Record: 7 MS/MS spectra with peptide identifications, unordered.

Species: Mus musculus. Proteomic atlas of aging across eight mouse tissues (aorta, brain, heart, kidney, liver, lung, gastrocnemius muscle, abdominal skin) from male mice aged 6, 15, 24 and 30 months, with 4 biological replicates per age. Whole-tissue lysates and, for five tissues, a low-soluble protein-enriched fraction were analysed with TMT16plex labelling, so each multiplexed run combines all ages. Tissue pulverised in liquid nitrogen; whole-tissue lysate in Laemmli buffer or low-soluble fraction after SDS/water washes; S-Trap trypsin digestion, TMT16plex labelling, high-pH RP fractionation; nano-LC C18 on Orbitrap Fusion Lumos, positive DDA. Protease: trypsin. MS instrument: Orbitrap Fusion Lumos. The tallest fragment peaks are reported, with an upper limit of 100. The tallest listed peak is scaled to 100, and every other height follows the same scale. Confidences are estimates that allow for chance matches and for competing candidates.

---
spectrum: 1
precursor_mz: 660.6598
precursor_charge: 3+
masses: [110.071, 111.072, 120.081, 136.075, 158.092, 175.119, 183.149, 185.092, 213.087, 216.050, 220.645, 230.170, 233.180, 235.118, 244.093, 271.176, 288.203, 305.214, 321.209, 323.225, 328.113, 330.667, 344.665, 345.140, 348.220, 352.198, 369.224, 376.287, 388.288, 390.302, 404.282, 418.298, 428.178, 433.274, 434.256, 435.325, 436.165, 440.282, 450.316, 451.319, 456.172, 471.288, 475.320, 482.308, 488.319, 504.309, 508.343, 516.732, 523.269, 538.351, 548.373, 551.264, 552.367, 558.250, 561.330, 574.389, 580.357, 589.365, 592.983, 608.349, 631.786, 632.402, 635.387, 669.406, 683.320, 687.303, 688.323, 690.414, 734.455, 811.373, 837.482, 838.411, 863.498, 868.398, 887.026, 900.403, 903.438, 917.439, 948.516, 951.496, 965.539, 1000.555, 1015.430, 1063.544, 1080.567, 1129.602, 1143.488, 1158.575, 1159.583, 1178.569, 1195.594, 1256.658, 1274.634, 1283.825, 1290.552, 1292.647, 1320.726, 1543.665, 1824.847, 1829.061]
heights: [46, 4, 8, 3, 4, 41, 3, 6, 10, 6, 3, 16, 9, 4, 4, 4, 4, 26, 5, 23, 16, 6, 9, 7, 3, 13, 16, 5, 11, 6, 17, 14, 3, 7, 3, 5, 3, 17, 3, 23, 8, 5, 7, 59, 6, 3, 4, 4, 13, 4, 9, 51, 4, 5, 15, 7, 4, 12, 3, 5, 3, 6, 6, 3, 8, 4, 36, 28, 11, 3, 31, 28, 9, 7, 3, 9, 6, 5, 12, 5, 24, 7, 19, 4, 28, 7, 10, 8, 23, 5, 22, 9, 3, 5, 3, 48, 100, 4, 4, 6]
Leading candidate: [+304.2071]-PC[+45.9877]HPDDQFTTSILR
Conf.: highly likely
Identified fragments: b2 551.26, y11 1292.65, imm H 110.07, y1 175.12, b3 688.32, y7 837.48, y9 1080.57, y6 690.41, cleaved tag 305.21, y8 965.54, y10 1195.59, b6 1015.43, int(PDD) 328.11, a2 523.27, y5 589.37, y8-NH3 948.52, b7 1143.49, int(PD) 213.09, b3++ 344.67, b5 900.40, int(PDDQ) 456.17, imm F 120.08, b13++ 903.44, y4 488.32, int(PD-CO) 185.09, y10-NH3 1178.57, y4-NH3 471.29, y2 288.20, y9-NH3 1063.54, y2-NH3 271.18, b9-H2O++ 687.30, y1-NH3 158.09, int(DQ) 244.09, int(HP) 235.12, y11-H2O 1274.63, b8 1290.55

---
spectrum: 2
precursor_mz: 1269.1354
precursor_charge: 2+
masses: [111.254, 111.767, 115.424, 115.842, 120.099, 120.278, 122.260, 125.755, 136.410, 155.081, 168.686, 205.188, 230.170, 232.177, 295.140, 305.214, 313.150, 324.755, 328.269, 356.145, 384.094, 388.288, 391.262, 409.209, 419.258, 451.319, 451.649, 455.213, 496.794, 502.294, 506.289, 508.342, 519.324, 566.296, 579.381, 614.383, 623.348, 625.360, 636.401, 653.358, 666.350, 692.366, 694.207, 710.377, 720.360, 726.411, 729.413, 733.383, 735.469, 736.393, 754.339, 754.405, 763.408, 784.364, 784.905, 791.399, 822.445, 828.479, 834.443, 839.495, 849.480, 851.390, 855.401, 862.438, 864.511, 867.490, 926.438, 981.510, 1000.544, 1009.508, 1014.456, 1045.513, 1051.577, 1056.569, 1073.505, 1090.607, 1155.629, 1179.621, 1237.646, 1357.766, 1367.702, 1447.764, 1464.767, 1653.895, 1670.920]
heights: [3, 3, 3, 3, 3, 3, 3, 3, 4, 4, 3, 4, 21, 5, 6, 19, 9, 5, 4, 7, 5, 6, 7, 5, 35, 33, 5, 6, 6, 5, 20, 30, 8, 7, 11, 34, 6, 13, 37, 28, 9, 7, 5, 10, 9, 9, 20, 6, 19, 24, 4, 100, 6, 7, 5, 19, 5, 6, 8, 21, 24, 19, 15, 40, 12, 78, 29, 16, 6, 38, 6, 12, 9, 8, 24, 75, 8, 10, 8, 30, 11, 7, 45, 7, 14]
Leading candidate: [TMTpro]-NM[Oxidation]W[Dioxidation]AAFPPDVGGNVDYK[TMTpro]
Conf.: highly likely
Identified fragments: y11 1464.77, b5-CH4SO 862.44, b6-CH4SO 1009.51, b1 419.26, y2 614.38, y1 451.32, b5 926.44, b6 1073.51, y3 729.41, cleaved tag 305.21, b4-CH4SO 791.40, b4 855.40, a6 1045.51, y10 1367.70, b3-CH4SO 720.36, y8 1155.63, y7 1056.57, b2 566.30, b3 784.36, a1 391.26, y4 828.48, b2-CH4SO 502.29, int(PPDV) 409.21

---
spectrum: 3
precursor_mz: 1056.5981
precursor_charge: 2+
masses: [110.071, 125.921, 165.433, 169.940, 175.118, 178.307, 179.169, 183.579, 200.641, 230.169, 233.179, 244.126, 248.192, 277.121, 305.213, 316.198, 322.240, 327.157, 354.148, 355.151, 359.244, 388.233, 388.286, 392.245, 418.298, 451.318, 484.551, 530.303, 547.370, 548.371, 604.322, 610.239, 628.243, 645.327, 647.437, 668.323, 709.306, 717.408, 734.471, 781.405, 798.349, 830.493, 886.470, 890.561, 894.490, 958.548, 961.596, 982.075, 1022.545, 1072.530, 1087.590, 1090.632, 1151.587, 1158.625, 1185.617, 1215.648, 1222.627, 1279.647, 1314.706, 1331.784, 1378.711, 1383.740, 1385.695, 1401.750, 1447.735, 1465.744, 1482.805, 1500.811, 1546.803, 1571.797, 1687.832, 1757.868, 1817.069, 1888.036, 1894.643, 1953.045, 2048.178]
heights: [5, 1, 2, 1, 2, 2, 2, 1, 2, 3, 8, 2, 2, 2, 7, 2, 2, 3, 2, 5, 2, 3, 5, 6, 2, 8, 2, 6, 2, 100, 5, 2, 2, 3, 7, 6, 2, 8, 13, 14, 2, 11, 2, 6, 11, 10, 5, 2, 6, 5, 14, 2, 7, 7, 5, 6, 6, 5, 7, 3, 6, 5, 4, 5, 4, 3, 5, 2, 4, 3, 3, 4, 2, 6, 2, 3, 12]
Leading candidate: [TMTpro]-SM[Oxidation]ELLQEAGVSVPK[TMTpro]
Conf.: almost certain
Identified fragments: y2 548.37, b4 781.41, b7-CH4SO 1087.59, y4 734.47, b5 894.49, b5-CH4SO 830.49, b6-CH4SO 958.55, y1 451.32, b4-CH4SO 717.41, cleaved tag 305.21, b8-CH4SO 1158.63, y3 647.44, b7 1151.59, b9-CH4SO 1215.65, y6 890.56, b8 1222.63, b6 1022.55, b1 392.25, b3 668.32, b10 1378.71, b3-CH4SO 604.32, b9 1279.65, b11-CH4SO 1401.75, y7 961.60, b12-H2O 1546.80, b11-H2O 1447.74, b11 1465.74, y10 1331.78, y8 1090.63, b12-CH4SO 1500.81, int(GVS) 244.13

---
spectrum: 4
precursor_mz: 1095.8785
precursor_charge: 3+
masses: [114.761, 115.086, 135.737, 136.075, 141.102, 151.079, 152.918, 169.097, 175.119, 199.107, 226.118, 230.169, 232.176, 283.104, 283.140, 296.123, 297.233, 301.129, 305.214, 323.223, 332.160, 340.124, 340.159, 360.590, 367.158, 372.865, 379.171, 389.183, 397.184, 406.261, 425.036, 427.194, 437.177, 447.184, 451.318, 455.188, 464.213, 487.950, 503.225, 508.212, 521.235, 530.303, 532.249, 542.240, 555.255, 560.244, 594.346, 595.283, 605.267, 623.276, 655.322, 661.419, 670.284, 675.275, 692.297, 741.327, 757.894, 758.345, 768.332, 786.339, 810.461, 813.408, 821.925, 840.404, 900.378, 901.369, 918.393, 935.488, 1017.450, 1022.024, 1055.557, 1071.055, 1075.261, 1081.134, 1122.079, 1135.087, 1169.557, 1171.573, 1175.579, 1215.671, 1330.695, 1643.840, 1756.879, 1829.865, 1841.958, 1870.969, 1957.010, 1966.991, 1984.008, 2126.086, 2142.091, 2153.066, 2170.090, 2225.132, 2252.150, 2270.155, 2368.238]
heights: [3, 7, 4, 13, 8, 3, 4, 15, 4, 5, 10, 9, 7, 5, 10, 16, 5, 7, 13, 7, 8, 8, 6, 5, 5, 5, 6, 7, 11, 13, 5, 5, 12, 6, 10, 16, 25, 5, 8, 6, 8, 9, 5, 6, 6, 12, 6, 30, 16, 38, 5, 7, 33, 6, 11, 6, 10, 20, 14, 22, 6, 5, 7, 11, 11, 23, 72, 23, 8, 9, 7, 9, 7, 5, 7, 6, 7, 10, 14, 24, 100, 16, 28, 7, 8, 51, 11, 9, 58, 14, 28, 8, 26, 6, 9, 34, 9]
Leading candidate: [+304.2071]-TC[+45.9877]DIK[+304.2071]DPSQNINWVVPEGGGGPAYN
Conf.: highly likely
Identified fragments: b6 1330.70, y10 918.39, b12 1984.01, b3 670.28, a13 2142.09, b10 1756.88, b13 2170.09, y4 464.21, b5 1215.67, b11++ 935.49, y10-NH3 901.37, y2 296.12, int(PEGGGG) 455.19, int(PA) 169.10, cleaved tag 305.21, imm Y 136.08, b1 406.26, y10-H2O 900.38, y8 692.30, b8++ 757.89, int(GGPA) 283.14, int(GPA) 226.12, b12-NH3 1966.99, b15 2368.24, b14-NH3 2252.15, y5 521.24, b13-NH3 2153.07, y11 1017.45, int(PA-CO) 141.10, int(PAY) 332.16, int(NW) 301.13, int(DIK[+304.2071]) 661.42, int(GPAY) 389.18, b9++ 821.93, b14++ 1135.09, y8-NH3 675.28, b2 555.26, y4-NH3 447.18, int(PSQN) 427.19, y3 367.16, b9-NH3++ 813.41

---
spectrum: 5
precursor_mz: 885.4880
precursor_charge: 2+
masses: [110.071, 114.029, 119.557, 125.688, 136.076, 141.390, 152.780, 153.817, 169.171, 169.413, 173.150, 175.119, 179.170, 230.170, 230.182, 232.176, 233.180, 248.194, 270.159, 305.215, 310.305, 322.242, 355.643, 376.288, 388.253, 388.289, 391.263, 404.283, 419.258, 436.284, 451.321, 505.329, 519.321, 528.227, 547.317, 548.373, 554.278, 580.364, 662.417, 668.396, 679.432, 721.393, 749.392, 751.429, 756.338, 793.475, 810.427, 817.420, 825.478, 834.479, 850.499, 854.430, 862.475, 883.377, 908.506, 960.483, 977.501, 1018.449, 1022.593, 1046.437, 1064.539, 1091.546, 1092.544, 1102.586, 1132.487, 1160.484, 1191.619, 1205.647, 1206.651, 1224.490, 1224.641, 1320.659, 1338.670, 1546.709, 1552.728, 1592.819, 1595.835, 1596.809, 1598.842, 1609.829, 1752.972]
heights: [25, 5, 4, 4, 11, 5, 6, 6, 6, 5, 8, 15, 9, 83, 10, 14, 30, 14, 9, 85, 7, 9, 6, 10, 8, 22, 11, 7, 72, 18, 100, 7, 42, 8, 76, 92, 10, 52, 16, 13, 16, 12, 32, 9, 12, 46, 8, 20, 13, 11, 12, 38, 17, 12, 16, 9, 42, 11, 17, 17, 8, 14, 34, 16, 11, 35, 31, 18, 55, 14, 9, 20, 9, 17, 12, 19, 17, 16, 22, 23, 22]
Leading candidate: [TMTpro]-NQW[Oxidation]IDNVEK[TMTpro]
Conf.: highly likely
Identified fragments: y1 451.32, cleaved tag 305.22, b2 547.32, b1 419.26, y2 580.36, y4 793.48, b5 977.50, a2 519.32, b3 749.39, y7-H2O 1205.65, b4 862.48, y5 908.51, y3 679.43, b6 1091.55, a3 721.39, a4 834.48, a1 391.26, b5-NH3 960.48

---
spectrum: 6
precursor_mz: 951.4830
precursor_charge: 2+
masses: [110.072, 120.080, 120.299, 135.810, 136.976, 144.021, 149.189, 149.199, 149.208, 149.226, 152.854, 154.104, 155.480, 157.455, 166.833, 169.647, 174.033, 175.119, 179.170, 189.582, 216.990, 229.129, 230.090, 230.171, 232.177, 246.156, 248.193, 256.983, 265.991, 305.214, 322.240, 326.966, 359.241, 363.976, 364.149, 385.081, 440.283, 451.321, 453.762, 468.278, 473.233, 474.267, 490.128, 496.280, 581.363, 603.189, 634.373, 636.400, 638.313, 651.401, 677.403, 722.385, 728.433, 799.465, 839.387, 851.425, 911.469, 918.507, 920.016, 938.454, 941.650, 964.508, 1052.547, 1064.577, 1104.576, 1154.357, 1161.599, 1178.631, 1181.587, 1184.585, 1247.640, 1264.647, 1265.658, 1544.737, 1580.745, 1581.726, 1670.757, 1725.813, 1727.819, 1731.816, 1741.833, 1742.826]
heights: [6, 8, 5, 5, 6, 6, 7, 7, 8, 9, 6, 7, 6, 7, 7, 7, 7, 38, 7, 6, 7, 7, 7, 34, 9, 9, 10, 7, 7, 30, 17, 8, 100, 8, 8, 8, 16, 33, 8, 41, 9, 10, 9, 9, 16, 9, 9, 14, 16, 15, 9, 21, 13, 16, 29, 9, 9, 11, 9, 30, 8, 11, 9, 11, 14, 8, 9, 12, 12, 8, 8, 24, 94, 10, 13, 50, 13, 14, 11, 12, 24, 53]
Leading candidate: [TMTpro]-W[Dioxidation]DSNVIETFDIAR
Conf.: highly likely
Identified fragments: y3 359.24, y1 175.12, b5 938.45, cleaved tag 305.21, b4 839.39, y11 1264.65, y6 722.39, b2 638.31, y8 964.51, y4 474.27, y7 851.43, y2 246.16, int(TFD) 364.15, imm F 120.08, y2-NH3 229.13

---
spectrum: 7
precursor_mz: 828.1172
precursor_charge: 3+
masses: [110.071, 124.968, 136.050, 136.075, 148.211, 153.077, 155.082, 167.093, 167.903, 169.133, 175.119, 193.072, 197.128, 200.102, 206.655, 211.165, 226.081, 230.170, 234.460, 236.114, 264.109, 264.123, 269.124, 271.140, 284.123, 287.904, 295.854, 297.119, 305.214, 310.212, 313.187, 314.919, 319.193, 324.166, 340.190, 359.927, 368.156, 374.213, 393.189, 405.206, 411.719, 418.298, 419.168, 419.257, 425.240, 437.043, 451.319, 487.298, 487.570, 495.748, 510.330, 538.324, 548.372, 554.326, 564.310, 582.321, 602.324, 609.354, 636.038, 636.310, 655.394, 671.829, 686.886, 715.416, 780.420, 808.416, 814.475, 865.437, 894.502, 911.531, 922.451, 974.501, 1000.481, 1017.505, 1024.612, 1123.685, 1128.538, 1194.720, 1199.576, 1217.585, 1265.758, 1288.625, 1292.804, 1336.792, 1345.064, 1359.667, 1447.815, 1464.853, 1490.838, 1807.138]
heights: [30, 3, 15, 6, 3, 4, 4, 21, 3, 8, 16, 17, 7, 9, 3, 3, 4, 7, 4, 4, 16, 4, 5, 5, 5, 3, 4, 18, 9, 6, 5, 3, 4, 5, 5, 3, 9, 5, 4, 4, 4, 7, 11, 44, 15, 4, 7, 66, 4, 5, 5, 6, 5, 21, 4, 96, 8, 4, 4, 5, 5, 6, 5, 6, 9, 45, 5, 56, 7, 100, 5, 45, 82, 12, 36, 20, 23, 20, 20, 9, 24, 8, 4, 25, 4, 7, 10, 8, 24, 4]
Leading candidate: [TMTpro]-NYPEGH[Oxidation]QAAAVLPVLDLAQR
Conf.: highly likely
Identified fragments: y8 911.53, b2 582.32, b6-H2O 1000.48, y4 487.30, b5 865.44, b4 808.42, b1 419.26, y9 1024.61, imm H 110.07, y13 1336.79, y12 1265.76, b7-H2O 1128.54, a2 554.33, y11 1194.72, y10 1123.69, b8-H2O 1199.58, y1 175.12, int(PVLD) 425.24, y14-NH3 1447.82, int(QA) 200.10, b8 1217.59, cleaved tag 305.21, a4 780.42, b9 1288.63, int(PV-CO) 169.13, y5 602.32, y14 1464.85, int(PV) 197.13, y8-NH3 894.50, b10 1359.67, int(PVLDL) 538.32, y6 715.42, imm Y 136.08, int(VLP) 310.21, int(QAA) 271.14, int(PEG) 284.12, int(LAQ) 313.19, y7 814.48, y3 374.21, b2-H2O 564.31